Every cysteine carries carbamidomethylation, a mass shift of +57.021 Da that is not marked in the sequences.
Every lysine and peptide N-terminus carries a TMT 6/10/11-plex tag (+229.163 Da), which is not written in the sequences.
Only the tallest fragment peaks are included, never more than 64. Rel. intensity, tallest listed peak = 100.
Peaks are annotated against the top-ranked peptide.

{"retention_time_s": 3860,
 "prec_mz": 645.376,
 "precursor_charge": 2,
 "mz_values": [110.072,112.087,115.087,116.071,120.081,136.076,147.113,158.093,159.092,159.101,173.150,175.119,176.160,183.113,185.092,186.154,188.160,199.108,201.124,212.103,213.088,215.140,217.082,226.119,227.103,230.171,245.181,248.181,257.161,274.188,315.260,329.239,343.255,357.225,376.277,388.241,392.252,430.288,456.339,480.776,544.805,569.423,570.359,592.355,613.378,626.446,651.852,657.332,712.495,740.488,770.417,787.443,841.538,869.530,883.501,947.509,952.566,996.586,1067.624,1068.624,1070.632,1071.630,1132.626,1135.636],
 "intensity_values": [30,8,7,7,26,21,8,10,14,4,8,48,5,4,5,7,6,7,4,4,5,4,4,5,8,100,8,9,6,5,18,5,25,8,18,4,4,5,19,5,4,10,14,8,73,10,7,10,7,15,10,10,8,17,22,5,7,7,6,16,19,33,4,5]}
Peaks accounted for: 175.119 is y1 +R, 274.188 is y2 +V, 343.255 is b1 +I, 456.339 is b2 +L, 569.423 is b3 +L, 626.446 is b4 +G, 740.488 is b5 +N, 869.530 is b6 +E, 158.093 is y1-NH3, 257.161 is y2-NH3, 357.225 is y3-CH4SO, 657.332 is y6-CH4SO, 770.417 is y7-CH4SO, 883.501 is y8-CH4SO, 952.566 is b7-CH4SO, 315.260 is a1, 712.495 is a5, 841.538 is a6, 613.378 is p-CH4SO^2, 112.087 is imm. R-NH3, 230.171 is cleaved tag
Proposed sequence: ILLGNEM[+15.9949]VR
How sure: firm, 99%
Other contenders: none
Cleavages seen: 8 of 8; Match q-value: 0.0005; Source protein: LD32974p (Dmel\CG12253, Q9VKM0); Residues: 253-261; Taxon: Drosophila melanogaster; Observed mass: 1288.737 Da

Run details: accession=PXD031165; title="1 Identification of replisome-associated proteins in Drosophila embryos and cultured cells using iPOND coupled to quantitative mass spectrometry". The sample was obtained from Drosophila melanogaster. Sample details: extract: iPOND streptavidin pull-down of EdU-labelled nascent chromatin; multiplexed conditions: EdU pulse and thymidine chase replicates. Digestion enzyme: trypsin. The technique used to fragment the peptides was HCD.